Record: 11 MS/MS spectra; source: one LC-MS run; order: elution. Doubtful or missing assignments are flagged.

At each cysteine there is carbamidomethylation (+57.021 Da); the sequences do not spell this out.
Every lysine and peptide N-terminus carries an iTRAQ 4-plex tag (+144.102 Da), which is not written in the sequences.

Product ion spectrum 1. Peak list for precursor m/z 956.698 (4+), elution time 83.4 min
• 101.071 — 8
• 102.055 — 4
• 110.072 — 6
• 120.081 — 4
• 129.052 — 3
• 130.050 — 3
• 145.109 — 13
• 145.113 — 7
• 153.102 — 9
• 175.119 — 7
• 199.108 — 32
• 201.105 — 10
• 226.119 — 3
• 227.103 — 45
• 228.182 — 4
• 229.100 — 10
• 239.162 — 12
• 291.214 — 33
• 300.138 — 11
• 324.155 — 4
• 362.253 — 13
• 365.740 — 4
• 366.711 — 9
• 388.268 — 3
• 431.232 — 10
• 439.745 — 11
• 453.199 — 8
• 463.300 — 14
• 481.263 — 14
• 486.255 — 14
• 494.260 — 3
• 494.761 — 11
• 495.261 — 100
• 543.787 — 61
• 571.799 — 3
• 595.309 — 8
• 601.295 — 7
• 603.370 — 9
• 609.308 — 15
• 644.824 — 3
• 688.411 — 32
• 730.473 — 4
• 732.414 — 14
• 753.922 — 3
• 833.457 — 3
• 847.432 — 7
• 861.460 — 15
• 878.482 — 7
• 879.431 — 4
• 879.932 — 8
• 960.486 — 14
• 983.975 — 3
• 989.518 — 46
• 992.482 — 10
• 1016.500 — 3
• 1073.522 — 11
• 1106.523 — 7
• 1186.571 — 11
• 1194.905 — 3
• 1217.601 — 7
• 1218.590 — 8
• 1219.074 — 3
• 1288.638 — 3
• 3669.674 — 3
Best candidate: none found

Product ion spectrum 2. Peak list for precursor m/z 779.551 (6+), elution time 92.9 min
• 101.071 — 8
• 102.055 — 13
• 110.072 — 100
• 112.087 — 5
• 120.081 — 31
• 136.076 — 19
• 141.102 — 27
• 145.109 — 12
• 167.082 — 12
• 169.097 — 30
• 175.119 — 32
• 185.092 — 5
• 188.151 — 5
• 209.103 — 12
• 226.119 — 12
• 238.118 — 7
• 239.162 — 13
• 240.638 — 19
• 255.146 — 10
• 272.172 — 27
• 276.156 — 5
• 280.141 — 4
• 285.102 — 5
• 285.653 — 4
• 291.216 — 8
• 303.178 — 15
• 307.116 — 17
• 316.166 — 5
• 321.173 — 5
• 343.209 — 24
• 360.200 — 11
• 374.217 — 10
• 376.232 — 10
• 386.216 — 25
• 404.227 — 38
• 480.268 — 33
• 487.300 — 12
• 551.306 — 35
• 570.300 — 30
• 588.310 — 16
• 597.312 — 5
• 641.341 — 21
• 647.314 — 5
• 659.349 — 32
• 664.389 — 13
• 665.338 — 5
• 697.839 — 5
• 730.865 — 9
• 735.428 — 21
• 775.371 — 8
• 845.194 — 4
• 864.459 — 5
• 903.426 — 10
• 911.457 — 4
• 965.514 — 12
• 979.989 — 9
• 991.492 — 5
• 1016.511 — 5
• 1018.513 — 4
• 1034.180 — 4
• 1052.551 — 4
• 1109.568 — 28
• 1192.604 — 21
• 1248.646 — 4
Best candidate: unassigned

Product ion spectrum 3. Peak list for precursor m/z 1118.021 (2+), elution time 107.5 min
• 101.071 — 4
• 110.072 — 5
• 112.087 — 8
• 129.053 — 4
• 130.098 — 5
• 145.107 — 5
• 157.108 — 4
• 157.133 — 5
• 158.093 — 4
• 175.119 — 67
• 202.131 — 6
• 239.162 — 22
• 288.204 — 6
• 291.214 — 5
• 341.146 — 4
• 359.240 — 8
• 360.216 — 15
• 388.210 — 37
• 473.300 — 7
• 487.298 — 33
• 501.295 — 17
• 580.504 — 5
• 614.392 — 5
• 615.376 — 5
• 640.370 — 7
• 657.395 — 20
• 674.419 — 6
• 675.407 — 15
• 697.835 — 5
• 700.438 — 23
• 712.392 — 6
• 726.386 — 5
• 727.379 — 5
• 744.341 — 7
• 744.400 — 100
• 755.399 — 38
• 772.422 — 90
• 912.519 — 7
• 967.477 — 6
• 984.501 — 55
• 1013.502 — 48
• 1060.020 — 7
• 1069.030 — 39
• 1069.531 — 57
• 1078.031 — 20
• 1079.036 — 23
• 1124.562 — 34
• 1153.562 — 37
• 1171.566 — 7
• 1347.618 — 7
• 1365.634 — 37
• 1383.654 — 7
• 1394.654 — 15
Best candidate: none found

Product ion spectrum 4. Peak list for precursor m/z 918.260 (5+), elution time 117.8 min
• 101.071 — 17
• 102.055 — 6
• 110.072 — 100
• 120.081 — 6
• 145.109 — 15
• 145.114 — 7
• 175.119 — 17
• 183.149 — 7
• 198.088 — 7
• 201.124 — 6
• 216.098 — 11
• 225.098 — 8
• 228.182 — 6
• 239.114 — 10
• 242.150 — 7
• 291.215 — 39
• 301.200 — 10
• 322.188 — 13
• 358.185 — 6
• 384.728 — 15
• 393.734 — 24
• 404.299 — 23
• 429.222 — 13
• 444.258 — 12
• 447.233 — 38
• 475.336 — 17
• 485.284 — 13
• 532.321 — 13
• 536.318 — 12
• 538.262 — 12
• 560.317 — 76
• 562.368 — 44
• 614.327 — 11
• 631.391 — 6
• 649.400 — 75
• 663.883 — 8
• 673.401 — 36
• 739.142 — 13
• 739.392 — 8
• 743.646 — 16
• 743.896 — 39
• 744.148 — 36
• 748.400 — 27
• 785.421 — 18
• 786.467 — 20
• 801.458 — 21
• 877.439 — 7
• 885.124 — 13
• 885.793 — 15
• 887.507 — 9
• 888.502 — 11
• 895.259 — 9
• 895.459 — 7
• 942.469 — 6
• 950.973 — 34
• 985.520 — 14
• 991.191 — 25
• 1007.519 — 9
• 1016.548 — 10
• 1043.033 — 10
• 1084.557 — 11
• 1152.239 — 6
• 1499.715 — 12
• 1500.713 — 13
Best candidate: unassigned

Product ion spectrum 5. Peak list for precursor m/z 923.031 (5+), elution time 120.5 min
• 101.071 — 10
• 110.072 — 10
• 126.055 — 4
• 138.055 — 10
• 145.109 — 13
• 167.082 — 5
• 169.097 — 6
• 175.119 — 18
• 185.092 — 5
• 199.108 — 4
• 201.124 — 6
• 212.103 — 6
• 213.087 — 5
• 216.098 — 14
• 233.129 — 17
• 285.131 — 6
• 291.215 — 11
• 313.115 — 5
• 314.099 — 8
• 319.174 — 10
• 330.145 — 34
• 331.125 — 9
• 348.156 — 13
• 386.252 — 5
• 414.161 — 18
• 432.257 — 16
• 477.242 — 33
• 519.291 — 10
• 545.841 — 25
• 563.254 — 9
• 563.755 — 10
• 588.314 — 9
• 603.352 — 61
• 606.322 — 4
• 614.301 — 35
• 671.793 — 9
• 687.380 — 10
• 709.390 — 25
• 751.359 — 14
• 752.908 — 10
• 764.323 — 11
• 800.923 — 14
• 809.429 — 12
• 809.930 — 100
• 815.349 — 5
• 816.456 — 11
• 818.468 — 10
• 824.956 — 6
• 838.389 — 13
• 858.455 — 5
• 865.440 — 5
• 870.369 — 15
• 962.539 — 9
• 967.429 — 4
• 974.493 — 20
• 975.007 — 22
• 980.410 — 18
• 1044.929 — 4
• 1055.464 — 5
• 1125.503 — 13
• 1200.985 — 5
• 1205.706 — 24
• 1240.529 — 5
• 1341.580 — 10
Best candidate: unidentified

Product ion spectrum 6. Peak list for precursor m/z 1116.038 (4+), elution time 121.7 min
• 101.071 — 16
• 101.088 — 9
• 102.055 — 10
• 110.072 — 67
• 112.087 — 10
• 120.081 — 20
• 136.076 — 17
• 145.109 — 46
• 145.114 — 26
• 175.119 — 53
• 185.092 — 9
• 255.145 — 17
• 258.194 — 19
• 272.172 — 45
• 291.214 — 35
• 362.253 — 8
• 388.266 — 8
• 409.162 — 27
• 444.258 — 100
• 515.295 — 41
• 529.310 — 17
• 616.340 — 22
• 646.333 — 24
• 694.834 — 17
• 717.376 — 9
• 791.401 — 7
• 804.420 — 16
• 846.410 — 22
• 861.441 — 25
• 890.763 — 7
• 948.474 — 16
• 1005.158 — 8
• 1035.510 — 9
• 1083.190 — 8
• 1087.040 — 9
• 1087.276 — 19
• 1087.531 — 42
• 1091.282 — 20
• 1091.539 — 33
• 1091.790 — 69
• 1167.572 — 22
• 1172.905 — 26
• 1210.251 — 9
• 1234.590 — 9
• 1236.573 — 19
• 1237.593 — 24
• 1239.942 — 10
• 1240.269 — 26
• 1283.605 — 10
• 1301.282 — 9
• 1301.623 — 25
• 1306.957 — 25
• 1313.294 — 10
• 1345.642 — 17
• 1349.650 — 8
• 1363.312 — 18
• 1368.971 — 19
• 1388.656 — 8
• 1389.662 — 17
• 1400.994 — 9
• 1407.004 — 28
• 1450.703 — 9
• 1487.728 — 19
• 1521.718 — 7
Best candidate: unknown

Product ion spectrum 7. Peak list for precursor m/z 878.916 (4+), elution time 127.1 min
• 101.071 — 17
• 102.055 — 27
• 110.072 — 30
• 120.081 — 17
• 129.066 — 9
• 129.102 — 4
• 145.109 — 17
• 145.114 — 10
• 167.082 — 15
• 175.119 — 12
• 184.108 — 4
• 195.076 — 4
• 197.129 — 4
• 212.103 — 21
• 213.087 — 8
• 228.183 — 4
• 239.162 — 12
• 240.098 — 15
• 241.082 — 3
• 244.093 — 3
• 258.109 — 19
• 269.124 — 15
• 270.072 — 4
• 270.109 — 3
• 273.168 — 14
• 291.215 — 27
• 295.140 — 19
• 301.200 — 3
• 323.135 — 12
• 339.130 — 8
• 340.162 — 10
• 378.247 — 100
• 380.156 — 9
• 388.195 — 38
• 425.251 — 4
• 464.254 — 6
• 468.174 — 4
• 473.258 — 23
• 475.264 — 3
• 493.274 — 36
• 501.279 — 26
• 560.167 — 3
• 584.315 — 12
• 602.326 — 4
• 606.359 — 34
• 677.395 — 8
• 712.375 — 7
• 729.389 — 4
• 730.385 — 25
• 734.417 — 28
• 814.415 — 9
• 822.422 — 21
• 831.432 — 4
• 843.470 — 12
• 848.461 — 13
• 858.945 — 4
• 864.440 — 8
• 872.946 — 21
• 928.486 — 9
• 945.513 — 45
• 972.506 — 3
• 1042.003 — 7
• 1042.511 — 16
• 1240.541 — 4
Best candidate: no reliable match

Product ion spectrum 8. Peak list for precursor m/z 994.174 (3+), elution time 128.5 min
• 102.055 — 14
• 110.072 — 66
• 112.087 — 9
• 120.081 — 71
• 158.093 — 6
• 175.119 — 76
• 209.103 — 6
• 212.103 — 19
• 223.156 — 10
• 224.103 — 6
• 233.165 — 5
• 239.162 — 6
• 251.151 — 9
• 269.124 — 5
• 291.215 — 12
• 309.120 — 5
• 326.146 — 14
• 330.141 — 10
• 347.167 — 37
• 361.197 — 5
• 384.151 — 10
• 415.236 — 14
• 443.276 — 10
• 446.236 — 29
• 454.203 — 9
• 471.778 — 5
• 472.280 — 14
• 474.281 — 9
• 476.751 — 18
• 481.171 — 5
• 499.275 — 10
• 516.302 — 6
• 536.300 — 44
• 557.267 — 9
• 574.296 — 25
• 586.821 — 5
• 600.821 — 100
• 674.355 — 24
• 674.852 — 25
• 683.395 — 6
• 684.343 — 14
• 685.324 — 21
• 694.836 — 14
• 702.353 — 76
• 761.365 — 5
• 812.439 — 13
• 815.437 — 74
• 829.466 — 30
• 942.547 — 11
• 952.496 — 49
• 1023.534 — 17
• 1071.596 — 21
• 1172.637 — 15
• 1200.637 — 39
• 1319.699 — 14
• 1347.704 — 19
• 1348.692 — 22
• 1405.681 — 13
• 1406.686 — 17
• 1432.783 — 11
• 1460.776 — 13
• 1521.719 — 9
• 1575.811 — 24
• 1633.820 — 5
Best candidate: not identified

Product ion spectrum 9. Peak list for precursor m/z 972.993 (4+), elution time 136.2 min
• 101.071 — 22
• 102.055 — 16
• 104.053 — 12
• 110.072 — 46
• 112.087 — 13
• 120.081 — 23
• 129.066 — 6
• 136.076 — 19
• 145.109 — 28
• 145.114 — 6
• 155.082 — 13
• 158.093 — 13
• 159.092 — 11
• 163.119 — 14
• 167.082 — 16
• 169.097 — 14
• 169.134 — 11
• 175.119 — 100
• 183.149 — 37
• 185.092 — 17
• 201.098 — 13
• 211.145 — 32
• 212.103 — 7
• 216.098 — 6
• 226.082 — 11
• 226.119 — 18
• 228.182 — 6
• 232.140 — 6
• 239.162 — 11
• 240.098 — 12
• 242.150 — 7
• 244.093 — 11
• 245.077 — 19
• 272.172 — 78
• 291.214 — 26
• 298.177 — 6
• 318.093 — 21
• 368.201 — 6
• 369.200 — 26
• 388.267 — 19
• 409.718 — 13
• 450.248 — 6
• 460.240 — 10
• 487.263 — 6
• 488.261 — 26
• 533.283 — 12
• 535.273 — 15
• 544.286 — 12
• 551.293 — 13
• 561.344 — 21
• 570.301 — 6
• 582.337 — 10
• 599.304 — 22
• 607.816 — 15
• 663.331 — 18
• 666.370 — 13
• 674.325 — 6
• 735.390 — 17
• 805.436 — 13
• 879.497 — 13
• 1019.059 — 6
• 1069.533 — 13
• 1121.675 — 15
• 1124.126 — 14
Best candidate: unassigned

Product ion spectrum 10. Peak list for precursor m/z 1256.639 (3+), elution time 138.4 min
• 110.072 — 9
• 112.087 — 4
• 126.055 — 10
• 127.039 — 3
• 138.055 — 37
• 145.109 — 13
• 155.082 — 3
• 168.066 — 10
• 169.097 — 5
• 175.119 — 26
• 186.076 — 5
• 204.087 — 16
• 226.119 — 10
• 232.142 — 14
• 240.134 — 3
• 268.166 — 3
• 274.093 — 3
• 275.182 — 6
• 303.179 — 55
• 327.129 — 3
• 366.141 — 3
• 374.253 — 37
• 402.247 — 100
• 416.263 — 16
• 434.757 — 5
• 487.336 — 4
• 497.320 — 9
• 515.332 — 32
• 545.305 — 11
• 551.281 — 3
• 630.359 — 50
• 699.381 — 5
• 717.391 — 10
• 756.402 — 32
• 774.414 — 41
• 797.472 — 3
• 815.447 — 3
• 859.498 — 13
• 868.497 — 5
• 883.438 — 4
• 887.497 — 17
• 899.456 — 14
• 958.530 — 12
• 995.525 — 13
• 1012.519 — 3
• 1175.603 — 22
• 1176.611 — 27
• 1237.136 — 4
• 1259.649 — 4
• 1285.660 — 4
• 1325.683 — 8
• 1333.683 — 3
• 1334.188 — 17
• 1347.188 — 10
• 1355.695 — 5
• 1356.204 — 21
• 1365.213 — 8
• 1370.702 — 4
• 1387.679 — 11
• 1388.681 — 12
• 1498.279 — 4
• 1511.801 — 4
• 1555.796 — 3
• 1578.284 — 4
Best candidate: no reliable match

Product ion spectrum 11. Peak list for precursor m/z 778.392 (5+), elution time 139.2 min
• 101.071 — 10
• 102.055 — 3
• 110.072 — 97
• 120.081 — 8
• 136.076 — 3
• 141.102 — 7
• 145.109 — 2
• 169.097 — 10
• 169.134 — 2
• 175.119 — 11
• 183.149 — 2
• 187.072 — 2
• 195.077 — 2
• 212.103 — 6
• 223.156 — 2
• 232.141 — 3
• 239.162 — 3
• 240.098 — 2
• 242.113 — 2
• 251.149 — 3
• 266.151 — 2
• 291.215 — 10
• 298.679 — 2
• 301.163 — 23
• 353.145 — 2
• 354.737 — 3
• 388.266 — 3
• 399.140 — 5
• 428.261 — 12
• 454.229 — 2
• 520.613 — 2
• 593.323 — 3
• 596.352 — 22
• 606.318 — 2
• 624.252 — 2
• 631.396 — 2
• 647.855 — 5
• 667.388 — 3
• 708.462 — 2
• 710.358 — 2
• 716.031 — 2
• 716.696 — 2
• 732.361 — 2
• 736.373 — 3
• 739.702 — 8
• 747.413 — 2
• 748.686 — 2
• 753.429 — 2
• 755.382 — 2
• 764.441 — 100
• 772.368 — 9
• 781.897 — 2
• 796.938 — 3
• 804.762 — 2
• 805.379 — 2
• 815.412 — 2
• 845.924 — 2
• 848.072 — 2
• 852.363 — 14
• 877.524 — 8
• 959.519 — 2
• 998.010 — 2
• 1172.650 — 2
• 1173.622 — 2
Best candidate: not identified

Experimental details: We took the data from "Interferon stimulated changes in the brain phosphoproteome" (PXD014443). Sample origin: Mus musculus. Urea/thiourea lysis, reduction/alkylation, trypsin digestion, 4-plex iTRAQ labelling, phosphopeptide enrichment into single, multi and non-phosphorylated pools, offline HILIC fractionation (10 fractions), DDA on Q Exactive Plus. Sample conditions: material: primary astrocytes; extract: singly phosphorylated peptides; fraction: 2. Enzymatic digestion was performed using trypsin.